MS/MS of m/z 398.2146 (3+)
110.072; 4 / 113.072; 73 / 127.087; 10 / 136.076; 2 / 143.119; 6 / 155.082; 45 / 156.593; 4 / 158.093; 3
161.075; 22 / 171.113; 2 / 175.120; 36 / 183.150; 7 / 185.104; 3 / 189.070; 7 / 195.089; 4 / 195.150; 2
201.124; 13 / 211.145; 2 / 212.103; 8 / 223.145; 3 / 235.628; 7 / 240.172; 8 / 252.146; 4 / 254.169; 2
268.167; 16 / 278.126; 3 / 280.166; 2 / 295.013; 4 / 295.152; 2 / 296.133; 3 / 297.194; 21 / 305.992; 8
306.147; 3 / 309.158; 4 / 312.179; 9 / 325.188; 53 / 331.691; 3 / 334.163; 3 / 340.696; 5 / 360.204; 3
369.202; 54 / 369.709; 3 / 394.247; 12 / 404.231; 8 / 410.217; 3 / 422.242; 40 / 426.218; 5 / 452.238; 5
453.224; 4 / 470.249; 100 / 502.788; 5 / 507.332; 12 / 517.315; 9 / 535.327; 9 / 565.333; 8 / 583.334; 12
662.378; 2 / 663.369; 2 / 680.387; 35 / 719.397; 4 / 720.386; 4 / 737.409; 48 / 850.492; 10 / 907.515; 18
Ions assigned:
imm. H: 110.07
internal-PG-CO: 127.09
internal-GL-CO: 143.12
internal-PG: 155.08
y2++: 156.59
y1-NH3: 158.09
a2: 161.08
internal-GL: 171.11
y1: 175.12
internal-PI-CO: 183.15
y3++: 185.10
b2: 189.07
internal-GH: 195.09
internal-PI: 211.15
y4++: 235.63
internal-PGL: 268.17
y2-NH3: 295.15
y2: 312.18
internal-PGLG: 325.19
y6-H2O++: 331.69
y6++: 340.70
y7-H2O++: 360.20
y3: 369.20
internal-PGLGP: 422.24
y4-H2O: 452.24
y4-NH3: 453.22
y4: 470.25
y10++: 502.79
internal-PGLGPI: 535.33
y5: 583.33
y6-H2O: 662.38
y6: 680.39
y7-H2O: 719.40
y7-NH3: 720.39
y7: 737.41
y8: 850.49
y9: 907.52
Candidate: GMPGLGPITGHR [99%]
Mods: none
Chemical formula: C51H85N17O14S
Calculated monoisotopic mass: 1191.6183 Da
Precursor mass error: +3.1 ppm
Bonds covered: 10 of 11
Protein: Forkhead box protein N4 (FOXN4, Q96NZ1)
Observed mass: 1191.622 Da
Residues the ladder does not order: G1-M2

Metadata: Species sampled: Homo sapiens. The proteins underwent trypsin digestion. Which fragmentation method? HCD.